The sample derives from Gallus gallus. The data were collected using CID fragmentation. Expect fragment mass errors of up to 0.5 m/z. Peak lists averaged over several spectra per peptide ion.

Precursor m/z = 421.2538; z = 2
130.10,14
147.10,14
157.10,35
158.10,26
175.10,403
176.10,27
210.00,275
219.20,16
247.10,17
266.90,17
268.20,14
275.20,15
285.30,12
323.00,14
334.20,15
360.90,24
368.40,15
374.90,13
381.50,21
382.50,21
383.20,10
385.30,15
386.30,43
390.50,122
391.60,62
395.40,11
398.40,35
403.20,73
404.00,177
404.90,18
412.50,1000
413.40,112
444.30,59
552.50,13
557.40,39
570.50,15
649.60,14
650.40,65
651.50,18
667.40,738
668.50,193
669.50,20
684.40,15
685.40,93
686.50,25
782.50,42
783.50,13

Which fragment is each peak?
412.50 = precursor-H2O++; 667.40 = b6; 175.10 = y1; 668.50 = b6 M+1; 685.40 = y6; 650.40 = b6-NH3; 444.30 = y4; 557.40 = y5; 157.10 = y1-H2O; 398.40 = b3; 686.50 = y6 M+1; 651.50 = b6-NH3 M+1

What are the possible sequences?
1. RKLPGDR, firm